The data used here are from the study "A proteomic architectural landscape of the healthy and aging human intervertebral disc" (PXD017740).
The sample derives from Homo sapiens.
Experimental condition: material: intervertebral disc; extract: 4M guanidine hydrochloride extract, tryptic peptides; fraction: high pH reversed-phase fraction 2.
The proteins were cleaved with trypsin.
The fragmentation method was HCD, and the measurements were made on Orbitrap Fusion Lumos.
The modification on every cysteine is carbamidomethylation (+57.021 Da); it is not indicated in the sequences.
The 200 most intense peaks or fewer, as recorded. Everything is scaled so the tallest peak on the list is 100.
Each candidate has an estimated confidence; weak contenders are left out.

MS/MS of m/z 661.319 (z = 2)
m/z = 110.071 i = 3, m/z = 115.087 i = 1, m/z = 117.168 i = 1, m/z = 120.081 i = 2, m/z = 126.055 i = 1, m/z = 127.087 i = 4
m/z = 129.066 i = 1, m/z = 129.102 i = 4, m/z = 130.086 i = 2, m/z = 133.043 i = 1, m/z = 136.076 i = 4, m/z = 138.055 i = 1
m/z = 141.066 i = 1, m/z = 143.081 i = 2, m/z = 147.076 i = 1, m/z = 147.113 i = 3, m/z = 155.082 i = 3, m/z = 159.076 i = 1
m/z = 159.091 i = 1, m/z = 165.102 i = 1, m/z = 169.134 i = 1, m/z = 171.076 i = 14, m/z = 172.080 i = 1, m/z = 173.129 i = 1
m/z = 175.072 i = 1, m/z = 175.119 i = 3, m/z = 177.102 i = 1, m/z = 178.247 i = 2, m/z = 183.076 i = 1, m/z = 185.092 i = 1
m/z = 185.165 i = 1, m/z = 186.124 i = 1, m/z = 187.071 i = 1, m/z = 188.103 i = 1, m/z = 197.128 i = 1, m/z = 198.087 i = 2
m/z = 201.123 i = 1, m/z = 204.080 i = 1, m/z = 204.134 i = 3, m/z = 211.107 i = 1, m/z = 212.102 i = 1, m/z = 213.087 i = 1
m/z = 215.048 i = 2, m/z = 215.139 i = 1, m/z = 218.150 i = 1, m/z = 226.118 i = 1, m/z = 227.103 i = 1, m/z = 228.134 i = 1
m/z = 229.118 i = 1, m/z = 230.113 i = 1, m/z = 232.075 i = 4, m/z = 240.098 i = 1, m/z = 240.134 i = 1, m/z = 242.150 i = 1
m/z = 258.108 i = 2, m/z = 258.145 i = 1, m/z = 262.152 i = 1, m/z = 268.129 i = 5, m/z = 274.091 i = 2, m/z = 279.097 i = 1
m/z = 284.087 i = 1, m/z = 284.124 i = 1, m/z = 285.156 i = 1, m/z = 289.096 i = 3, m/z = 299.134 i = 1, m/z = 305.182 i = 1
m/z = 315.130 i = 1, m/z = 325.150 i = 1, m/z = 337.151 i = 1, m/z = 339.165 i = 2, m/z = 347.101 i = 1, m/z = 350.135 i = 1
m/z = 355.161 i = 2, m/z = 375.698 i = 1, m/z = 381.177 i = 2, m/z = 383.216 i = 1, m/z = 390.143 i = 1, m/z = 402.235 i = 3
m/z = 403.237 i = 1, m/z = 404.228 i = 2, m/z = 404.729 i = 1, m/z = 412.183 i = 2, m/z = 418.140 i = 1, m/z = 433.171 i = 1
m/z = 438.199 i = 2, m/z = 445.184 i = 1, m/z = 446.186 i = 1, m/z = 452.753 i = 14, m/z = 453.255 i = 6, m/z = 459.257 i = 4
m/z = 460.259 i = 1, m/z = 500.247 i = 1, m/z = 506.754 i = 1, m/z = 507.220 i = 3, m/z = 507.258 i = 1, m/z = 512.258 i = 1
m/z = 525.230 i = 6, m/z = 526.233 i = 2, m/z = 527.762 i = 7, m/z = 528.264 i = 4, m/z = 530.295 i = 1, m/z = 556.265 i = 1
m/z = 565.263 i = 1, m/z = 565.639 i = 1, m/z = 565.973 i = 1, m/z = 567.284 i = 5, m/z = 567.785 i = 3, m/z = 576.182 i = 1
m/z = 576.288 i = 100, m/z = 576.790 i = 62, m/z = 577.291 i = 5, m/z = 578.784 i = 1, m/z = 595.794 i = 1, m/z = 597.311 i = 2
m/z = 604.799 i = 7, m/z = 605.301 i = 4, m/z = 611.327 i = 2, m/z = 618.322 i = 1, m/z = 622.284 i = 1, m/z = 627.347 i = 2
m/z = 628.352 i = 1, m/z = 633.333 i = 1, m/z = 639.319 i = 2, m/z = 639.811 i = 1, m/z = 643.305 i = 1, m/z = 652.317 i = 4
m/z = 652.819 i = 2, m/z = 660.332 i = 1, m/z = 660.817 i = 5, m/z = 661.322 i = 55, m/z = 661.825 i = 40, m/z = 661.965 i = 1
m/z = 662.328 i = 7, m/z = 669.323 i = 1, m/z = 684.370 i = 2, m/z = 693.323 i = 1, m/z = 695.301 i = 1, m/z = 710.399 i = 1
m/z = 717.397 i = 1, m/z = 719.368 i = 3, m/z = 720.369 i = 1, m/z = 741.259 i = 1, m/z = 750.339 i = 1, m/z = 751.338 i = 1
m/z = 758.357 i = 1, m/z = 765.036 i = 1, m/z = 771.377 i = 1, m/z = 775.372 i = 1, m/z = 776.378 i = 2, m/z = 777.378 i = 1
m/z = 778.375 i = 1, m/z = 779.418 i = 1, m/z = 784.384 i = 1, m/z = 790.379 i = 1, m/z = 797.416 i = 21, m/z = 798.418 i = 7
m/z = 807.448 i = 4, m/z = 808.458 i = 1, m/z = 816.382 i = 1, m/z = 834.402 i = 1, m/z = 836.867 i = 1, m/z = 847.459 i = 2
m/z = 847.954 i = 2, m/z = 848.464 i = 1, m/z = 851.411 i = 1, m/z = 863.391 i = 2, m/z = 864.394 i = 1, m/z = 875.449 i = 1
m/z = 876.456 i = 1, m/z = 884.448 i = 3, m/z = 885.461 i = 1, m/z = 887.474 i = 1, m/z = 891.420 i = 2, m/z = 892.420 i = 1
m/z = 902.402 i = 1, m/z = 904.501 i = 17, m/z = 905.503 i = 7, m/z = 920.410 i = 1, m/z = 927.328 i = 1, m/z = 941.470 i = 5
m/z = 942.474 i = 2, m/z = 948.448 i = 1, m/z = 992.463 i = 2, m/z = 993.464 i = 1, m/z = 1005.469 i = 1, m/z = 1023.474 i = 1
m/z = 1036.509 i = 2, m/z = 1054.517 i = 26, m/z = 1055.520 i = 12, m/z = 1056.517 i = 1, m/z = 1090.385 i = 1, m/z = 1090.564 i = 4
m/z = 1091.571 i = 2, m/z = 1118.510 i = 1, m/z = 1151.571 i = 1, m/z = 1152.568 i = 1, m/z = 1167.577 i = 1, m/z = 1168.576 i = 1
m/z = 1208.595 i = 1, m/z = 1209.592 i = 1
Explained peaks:
  110.07 immonium H
  133.04 immonium C(cam)
  175.12 y1
  204.08 a2
  232.08 b2
  289.10 b3
  383.22 y3
  390.14 a4
  404.23 y7++
  404.73 y7++ isotope
  418.14 b4
  452.75 y8++
  453.26 y8++ isotope
  512.26 y4
  565.26 b11-H2O++
  611.33 y5
  652.32 prec-H2O++
  652.82 prec-H2O++ isotope
  661.32 prec++
  661.83 prec++ isotope
  662.33 prec++ 2nd isotope
  710.40 y6
  807.45 y7
  808.46 y7 isotope
  887.47 y8-NH3
  904.50 y8
  905.50 y8 isotope
  1090.56 y10
  1091.57 y10 isotope
First choice: ACGEPPVVEHAR [99%]
Mods: only the fixed ones
Chemical formula: C55H88N18O18S
Calculated monoisotopic mass: 1320.6245 Da
Intensity explained: 28%
Bond coverage: 9 of 11
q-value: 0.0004
Source protein: Aggrecan core protein (ACAN, P16112)
Protein positions: 2446-2457
Protein's organism: Homo sapiens
Cleavage: one end was not made by the enzyme
Residues the ladder does not order: A1-C2, H10-A11